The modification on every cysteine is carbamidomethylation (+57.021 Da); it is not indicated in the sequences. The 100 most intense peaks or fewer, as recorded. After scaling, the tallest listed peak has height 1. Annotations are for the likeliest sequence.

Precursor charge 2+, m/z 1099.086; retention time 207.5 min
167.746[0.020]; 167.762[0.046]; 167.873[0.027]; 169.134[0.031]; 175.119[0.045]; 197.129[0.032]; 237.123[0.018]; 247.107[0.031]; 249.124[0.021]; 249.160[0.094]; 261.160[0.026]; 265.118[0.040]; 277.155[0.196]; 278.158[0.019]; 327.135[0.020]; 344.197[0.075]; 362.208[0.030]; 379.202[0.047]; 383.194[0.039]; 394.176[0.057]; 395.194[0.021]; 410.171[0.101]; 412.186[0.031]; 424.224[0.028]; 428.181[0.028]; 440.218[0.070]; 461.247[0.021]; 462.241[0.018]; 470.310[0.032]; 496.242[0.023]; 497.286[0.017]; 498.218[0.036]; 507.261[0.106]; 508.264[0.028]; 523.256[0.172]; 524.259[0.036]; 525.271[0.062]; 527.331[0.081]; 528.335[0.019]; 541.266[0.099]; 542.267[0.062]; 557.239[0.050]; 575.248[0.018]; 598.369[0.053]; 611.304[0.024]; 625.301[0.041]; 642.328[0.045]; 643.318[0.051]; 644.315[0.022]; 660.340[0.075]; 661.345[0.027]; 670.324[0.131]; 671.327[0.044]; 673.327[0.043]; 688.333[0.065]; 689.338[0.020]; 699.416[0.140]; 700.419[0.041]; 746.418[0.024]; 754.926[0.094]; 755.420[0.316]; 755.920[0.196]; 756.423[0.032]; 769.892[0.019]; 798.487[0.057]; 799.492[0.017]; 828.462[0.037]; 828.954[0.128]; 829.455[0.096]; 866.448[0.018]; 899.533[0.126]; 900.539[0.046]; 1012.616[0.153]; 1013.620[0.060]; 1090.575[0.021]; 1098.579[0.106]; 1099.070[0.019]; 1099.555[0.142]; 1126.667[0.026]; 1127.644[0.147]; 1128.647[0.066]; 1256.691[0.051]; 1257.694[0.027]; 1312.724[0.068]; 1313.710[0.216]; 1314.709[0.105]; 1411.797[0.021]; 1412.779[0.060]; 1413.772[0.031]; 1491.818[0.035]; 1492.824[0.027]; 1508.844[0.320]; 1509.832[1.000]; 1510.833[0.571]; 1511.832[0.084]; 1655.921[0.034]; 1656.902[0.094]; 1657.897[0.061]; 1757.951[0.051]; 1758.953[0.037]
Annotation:
169.13	internal PV-CO
175.12	y1
197.13	internal PV
237.12	internal YT-CO
247.11	internal YT-H2O
249.12	internal TF
249.16	a2
265.12	internal YT
277.16	b2
278.16	b2 isotope
327.14	internal YY
344.20	internal FPV
383.19	internal PVGE
394.18	internal YTF-H2O
410.17	internal YYT-H2O
412.19	internal YTF
428.18	internal YYT
440.22	b3
470.31	y4
498.22	internal PVGEN(+0.98)
523.26	b4-H2O
524.26	b4-H2O isotope
527.33	y5
528.34	y5 isotope
541.27	b4
542.27	b4 isotope
575.25	internal YYTF
598.37	y6
611.30	internal PVGEN(+0.98)L
660.34	a5
661.35	a5 isotope
670.32	b5-H2O
671.33	b5-H2O isotope
688.33	b5
689.34	b5 isotope
699.42	y7
700.42	y7 isotope
746.42	y15-H2O++
755.42	y15++
755.92	y15++ isotope
756.42	y15++ 2nd isotope
798.49	y8
799.49	y8 isotope
828.95	y16++
829.46	y16++ isotope
866.45	b7-H2O
899.53	y9
900.54	y9 isotope
1012.62	y10
1013.62	y10 isotope
1090.58	precursor-NH3++
1127.64	y11
1128.65	y11 isotope
1256.69	y12
1257.69	y12 isotope
1313.71	y13
1314.71	y13 isotope
1412.78	y14
1413.77	y14 isotope
1491.82	y15-H2O
1492.82	y15-H2O isotope
1509.83	y15
1510.83	y15 isotope
1511.83	y15 2nd isotope
1656.90	y16
1657.90	y16 isotope
1757.95	y17
1758.95	y17 isotope
Proposed peptide: LYYTFPVGEN(+0.98)LTVTAGPVVR (99%)
Molecular formula: C103H157N23O30 | Bonds covered: 16 of 19 | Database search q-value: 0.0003 | Precursor neutral mass: 2196.157 Da | Stretches of unproven order: L1-Y2, P17-V19

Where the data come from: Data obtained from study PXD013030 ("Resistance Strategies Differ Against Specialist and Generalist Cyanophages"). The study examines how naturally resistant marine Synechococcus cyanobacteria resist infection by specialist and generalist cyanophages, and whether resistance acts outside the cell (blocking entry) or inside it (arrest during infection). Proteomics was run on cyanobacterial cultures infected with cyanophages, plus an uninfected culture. Experimental condition: organism: Synechococcus; treatment: cyanophage infection. enzyme=trypsin. Which instrument and fragmentation? Q Exactive and HCD.